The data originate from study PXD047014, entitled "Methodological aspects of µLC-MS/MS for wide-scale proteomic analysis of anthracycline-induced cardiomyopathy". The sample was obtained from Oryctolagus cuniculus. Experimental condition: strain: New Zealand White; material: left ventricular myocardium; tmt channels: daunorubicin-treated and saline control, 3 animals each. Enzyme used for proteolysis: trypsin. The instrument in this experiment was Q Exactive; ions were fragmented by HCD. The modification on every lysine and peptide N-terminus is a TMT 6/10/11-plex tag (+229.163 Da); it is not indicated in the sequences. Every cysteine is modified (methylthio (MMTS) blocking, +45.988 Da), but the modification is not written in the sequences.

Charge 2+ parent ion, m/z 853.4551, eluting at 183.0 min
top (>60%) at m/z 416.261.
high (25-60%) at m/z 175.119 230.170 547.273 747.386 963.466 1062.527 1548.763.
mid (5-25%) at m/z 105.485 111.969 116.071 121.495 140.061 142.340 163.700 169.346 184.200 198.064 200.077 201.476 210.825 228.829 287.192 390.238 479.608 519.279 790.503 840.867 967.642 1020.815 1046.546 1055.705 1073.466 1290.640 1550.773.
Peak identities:
175.119: y1
416.261: y3
1046.546: y9
287.192: b1
547.273: b3
747.386: b5
963.466: b7
1062.527: b8
1290.640: b10
390.238: a2
519.279: a3
230.170: tag ion
Peptide: GMELSSEVLDIQR (secure)
Modifications: only the fixed ones
Formula: C69[13C]4H125N18[15N]O25S
Explained intensity: 54%
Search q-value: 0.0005
Species: Oryctolagus cuniculus
Precursor neutral mass: 1704.896 Da